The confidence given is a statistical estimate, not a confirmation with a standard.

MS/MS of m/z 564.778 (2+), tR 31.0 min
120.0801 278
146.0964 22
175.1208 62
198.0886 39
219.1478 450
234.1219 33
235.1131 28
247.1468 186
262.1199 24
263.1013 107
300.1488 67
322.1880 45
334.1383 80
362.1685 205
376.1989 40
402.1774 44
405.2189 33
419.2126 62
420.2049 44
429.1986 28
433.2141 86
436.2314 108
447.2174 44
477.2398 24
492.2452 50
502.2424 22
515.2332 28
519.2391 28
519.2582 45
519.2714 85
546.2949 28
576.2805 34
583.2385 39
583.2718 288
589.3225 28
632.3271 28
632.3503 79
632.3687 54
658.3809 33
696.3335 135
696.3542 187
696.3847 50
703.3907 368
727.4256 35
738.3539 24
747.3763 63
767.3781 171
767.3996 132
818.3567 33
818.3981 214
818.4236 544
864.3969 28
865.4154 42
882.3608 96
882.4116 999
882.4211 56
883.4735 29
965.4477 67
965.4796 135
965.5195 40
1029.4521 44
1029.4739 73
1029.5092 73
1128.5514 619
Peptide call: VFDAIM(ox)NFR, probability 0.99
Modifications: oxidation on M6
Chemical formula: C51H77N13O14S
Calculated mass: 1127.5434 Da
Intensity explained: 70%
Protein: Elongation factor 2 (Eef2, P58252)
Protein positions: 300-308
Protein's organism: Mus musculus
Stretches of unproven order: none
Fragment ions:
175.12  y_1 +R
322.19  y_2 +F
436.23  y_3 +N
583.27  y_4 +M(ox)
696.35  y_5 +I
767.38  y_6 +A
882.41  y_7 +D
1029.47  y_8 +F
247.15  b_2 +VF
362.17  b_3 +D
433.21  b_4 +A
546.29  b_5 +I
519.27  y_4-CH4SO
632.35  y_5-CH4SO
703.39  y_6-CH4SO
818.42  y_7-CH4SO
864.40  y_7-H2O
219.15  a_2
1128.55  prec
262.12  int. NF
263.10  int. FD
334.14  int. FDA
120.08  imm. F

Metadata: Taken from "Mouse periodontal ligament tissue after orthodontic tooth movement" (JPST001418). The sample was obtained from Mus musculus. The sample: strain: C57BL/6J; material: periodontal ligament, distal side (tension); treatment: orthodontic tooth movement (Ni-Ti coil spring, 25 gf); time: 14 days. Protein digestion was performed with trypsin. For these measurements the instrument was TripleTOF 5600.